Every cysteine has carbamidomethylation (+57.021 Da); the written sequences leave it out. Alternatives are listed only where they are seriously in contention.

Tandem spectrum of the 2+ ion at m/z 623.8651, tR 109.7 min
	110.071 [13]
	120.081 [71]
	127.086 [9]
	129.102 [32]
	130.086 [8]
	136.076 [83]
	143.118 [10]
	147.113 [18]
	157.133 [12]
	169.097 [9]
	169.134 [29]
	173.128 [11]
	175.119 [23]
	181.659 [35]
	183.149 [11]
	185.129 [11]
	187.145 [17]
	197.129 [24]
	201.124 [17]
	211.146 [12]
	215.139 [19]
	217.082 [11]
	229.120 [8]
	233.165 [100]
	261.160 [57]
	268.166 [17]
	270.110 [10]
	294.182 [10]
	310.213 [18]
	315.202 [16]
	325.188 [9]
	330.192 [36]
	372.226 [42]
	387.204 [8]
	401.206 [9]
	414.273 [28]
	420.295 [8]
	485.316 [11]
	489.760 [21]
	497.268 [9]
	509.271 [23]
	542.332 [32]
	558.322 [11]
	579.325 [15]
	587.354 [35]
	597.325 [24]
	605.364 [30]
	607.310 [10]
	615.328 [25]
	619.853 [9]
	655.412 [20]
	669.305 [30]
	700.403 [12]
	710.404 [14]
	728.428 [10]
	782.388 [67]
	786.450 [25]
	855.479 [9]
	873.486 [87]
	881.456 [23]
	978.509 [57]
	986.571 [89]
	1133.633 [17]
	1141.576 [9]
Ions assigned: [(147.113, "y1+"), (315.202, "y3+"), (372.226, "y4+"), (485.316, "y5+"), (542.332, "y6+"), (655.412, "y7+"), (786.450, "y8+"), (873.486, "y9+"), (986.571, "y10+"), (1133.633, "y11+"), (261.160, "b2+"), (129.102, "y1-H2O+"), (130.086, "y1-NH3+"), (201.124, "y2-NH3+"), (855.479, "y9-H2O+"), (558.322, "y11-H2O++"), (233.165, "a2+"), (268.166, "IGP internal"), (325.188, "GIGP internal"), (120.081, "immonium F")]
ID: IFLSMLGIGPAK
Confidence in the match: very high
Other possibilities: -
Calculated mass: 1245.7155 Da
Error: +0.1 ppm
Explained intensity: 43%
Bond coverage: 10 of 11
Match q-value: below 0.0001
Measured neutral mass: 1245.716 Da
Stretches of unproven order: P10-A11
Likely interfering peptide: LTIASEIYPVLCGSAFK, 3+, precursor 623.67. Ions: b2+ 215.139, y2+ 294.182, y5+ 509.271, y6+ 669.305, y7+ 782.388, y8+ 881.456, y9+ 978.509, y10+ 1141.576

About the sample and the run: Sample species: Mycobacterium tuberculosis H37Rv. Digested with trypsin. Tandem mass spectra were obtained on Orbitrap Eclipse.